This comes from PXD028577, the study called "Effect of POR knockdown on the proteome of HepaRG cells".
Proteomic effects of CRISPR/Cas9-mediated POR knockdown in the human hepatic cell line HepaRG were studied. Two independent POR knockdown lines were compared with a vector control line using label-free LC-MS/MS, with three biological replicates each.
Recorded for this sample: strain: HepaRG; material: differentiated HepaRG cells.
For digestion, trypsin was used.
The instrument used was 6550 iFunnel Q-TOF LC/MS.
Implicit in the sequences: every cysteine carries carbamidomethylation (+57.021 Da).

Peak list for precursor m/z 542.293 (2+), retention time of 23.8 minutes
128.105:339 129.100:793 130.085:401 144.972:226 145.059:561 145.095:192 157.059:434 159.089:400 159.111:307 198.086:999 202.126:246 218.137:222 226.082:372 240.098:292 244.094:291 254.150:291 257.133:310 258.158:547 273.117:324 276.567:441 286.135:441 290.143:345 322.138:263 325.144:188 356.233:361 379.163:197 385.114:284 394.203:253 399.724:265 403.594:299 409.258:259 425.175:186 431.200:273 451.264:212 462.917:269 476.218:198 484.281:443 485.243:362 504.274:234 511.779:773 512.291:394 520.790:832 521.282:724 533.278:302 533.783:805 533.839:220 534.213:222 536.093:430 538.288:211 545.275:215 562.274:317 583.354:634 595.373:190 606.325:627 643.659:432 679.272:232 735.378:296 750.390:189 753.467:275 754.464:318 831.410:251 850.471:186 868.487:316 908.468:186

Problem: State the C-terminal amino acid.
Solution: That is lysine (K).

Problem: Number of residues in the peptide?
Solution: A total of 10 residues.

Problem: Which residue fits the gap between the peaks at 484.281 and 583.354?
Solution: The gap equals 99.073 and corresponds to valine (V), which has a residue mass of 99.068.

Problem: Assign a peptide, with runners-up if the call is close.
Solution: (carb)-TADGIVSHLK
Conf.: 90%
Next best: -

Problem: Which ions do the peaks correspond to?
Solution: 129.100 [y1-H2O+], 130.085 [y1-NH3+], 145.059 [b1+], 198.086 [b2-H2O+], 484.281 [y4+], 533.278 [prec-H2O++], 533.783 [prec-NH3++], 583.354 [y5+], 753.467 [y7+], 850.471 [y8-H2O+], 868.487 [y8+]